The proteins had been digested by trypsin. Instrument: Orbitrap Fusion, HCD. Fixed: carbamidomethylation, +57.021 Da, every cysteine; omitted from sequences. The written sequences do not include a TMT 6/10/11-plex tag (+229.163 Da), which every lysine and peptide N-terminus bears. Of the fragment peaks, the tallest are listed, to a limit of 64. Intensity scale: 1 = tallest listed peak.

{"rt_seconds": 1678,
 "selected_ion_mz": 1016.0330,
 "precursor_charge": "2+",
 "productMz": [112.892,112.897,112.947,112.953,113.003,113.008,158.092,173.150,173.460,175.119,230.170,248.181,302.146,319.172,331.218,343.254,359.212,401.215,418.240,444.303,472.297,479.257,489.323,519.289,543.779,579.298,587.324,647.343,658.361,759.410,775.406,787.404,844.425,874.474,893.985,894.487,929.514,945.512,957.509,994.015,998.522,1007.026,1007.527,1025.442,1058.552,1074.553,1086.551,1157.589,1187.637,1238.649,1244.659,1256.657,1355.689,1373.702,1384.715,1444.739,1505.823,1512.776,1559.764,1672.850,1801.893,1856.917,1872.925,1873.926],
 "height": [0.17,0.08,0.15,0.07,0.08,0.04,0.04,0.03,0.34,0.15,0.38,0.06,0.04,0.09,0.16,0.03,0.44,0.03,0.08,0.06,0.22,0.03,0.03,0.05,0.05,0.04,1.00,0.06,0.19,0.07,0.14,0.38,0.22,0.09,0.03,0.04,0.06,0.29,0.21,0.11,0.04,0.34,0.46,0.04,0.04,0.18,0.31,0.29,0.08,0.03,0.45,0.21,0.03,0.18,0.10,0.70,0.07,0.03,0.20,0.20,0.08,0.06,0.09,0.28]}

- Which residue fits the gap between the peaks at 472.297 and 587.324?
  The step is 115.027; aspartate (D) has residue mass 115.027 and matches it.

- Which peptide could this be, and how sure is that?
  1. ELDAEGLEAVQQTVGSR	99%

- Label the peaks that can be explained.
  175.119 y1; 319.172 y3; 418.240 y4; 519.289 y5; 647.343 y6; 775.406 y7; 874.474 y8; 945.512 y9; 1074.553 y10; 1187.637 y11; 1244.659 y12; 1373.702 y13; 1444.739 y14; 1559.764 y15; 1672.850 y16; 359.212 b1; 472.297 b2; 587.324 b3; 658.361 b4; 787.404 b5; 844.425 b6; 957.509 b7; 1086.551 b8; 1157.589 b9; 1256.657 b10; 1384.715 b11; 1512.776 b12; 158.092 y1-NH3; 302.146 y3-NH3; 401.215 y4-NH3; 1355.689 y13-H2O; 1238.649 b10-H2O; 331.218 a1; 444.303 a2; 759.410 a5; 929.514 a7; 1058.552 a8; 1007.026 p-H2O++; 1007.527 p-NH3++; 230.170 cleaved tag

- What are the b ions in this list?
  b1, b2, b3, b4, b5, b6, b7, b8, b9, b10, b11 and b12.